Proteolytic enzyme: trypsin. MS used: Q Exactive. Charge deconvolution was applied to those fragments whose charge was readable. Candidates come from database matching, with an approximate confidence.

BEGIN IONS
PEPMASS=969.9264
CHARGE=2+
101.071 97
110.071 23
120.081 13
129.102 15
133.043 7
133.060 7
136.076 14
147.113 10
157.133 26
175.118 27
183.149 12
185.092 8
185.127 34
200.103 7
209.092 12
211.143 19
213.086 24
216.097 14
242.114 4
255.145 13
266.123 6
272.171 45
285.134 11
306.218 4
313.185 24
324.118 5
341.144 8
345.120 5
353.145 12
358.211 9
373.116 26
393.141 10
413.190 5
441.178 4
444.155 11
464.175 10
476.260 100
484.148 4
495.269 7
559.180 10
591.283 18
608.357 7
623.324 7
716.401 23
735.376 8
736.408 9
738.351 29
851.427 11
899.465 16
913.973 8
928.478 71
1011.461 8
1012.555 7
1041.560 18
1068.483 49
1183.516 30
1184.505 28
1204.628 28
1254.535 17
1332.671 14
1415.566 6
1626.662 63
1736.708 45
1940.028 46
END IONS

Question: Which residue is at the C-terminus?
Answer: R, that is, arginine.

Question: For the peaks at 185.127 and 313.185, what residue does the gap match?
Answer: The separation is 128.058, consistent with glutamine (Q) at residue mass 128.059.

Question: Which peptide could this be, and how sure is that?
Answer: IAQPDC(cam)AN(deam)GC(cam)IFDGFPR
ID confidence: 99%
Other possibilities: none

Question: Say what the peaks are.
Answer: 101.071 = immonium Q, 120.081 = immonium F, 133.043 = immonium C(cam), 157.133 = a2, 175.118 = y1, 185.092 = internal PD-28, 185.127 = b2, 200.103 = internal AQ, 213.086 = internal PD, 255.145 = y2-17, 272.171 = y2, 313.185 = b3, 341.144 = internal QPD, 373.116 = internal PDC(cam), 444.155 = internal PDC(cam)A, 476.260 = y4, 559.180 = internal PDC(cam)AN(deam), 591.283 = y5, 738.351 = y6, 851.427 = y7, 1011.461 = y8, 1068.483 = y9, 1183.516 = y10, 1254.535 = y11, 1626.662 = y14, 1736.708 = y15-18